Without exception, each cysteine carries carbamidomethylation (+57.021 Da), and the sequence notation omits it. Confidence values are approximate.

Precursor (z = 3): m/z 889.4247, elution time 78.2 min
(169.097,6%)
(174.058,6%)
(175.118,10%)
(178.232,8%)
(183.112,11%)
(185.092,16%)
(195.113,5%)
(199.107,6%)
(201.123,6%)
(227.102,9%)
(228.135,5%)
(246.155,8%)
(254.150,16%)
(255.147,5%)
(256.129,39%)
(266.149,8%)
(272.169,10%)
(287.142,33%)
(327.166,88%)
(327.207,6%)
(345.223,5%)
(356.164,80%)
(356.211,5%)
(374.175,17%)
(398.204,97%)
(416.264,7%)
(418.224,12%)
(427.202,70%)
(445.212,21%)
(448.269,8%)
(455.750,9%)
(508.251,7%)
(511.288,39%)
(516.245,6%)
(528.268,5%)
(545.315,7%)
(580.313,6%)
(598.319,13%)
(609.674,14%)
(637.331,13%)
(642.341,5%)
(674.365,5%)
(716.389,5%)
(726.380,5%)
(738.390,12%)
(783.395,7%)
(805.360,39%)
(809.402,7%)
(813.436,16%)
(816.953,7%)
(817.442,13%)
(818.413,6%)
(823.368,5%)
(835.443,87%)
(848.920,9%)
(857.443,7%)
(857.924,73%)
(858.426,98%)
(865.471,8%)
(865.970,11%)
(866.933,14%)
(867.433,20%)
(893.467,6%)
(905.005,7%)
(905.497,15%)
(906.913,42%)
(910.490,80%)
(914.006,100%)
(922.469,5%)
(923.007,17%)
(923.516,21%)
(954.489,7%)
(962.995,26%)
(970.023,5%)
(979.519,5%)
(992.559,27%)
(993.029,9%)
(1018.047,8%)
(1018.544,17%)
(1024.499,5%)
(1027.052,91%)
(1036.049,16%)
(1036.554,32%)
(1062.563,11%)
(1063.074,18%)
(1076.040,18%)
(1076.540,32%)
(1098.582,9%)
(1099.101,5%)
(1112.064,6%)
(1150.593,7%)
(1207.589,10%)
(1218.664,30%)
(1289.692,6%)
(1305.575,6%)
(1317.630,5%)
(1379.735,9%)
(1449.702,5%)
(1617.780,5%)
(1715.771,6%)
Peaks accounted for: 175.12: y1+ +R; 246.16: y2+ +A; 345.22: y3+ +V; 416.26: y4+ +A; 716.39: y7+ +GGW; 813.44: y8+ +P; 910.49: y9+ +P; 455.75: y9++; 1305.58: y14+; 1715.77: y20+; 906.91: y21++ +P; 185.09: b2+ +[Acetyl]-AA; 256.13: b3+ +A; 327.17: b4+ +A; 398.20: b5+ +A; 511.29: b6+ +L; 598.32: b7+ +S; 726.38: b9+ +GA; 783.40: b10+ +G; 642.34: y6-NH3+; 893.47: y9-NH3+; 979.52: y10-H3PO4+; 1207.59: y14-H3PO4+; 1449.70: y18-H3PO4+; 1617.78: y20-H3PO4+; 809.40: y20-H3PO4++; 857.92: y21-H3PO4++; 580.31: b7-H2O+; 637.33: b8-H2O+; 228.14: a3+; 266.15: internal-APP; 858.43: y21-H3PO4++ iso1
Assignment: [Acetyl]-AAAAALSGAGAPPAGGGAGGGGS[Phospho]PPGGWAVAR (almost certain, 99%)
Chemical formula: C111H173N36O39P
Mass error: +4.7 ppm
Intensity explained: 39%
From protein: Forkhead box protein K2 (Foxk2, Q3UCQ1)
Protein positions: 2-33
Species: Mus musculus
Precursor neutral mass: 2665.252 Da
Residues the ladder does not order: A1-A2, G8-A9, P13-A18, G19-S23, G26-W28

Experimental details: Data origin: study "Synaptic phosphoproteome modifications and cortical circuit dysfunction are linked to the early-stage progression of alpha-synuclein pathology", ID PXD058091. Source species: Mus musculus. The sample: strain: C57; material: sensorimotor cortex homogenate; treatment: alpha-synuclein preformed fibrils; time: 3 months post-injection; extract: phosphopeptide enrichment (PolyMAC). The digesting enzyme was trypsin. Fragment spectra were generated by HCD and measured on Orbitrap Fusion Lumos.